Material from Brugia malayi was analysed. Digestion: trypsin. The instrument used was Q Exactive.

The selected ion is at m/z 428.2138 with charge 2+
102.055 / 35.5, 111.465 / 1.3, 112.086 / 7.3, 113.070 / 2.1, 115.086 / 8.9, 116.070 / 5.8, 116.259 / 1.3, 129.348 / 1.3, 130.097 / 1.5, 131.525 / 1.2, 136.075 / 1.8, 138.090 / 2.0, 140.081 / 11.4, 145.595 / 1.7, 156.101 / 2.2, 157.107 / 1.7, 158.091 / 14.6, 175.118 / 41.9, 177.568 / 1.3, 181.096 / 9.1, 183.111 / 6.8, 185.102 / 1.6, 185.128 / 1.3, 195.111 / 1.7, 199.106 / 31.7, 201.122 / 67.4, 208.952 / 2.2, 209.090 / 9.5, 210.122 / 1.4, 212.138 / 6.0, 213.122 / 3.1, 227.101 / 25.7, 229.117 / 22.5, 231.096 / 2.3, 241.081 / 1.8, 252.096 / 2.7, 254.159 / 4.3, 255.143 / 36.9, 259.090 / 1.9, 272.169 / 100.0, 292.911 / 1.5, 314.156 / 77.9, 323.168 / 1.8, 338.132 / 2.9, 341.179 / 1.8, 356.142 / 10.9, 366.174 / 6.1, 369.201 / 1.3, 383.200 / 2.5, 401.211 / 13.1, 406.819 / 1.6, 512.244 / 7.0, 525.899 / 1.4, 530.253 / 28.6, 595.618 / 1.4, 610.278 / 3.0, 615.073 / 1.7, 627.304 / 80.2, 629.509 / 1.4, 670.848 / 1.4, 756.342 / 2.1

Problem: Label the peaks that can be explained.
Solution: 102.055 [imm. E] | 112.086 [imm. R-NH3] | 157.107 [y1-H2O] | 158.091 [y1-NH3] | 175.118 [y1] | 199.106 [int(EP-CO)] | 201.122 [a2] | 209.090 [int(EP-H2O)] | 227.101 [int(EP)] | 229.117 [b2] | 231.096 [int(EE-CO)] | 241.081 [int(EE-H2O)] | 254.159 [y2-H2O] | 255.143 [y2-NH3] | 259.090 [int(EE)] | 272.169 [y2] | 314.156 [y5++] | 338.132 [int(EPE-H2O)] | 356.142 [int(EPE)] | 383.200 [y3-H2O] | 401.211 [y3] | 512.244 [y4-H2O] | 530.253 [y4] | 610.278 [y5-NH3] | 627.304 [y5] | 756.342 [y6]

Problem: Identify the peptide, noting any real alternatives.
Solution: VEPEEPR
Confidence: confident
Lower-ranked matches: n/a

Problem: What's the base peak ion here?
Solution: The signal at m/z 272.169 corresponds to y2, namely the last 2 residues (PR), charge 1+.

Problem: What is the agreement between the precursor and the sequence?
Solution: Calc. m/z 428.2140, error -0.4 ppm.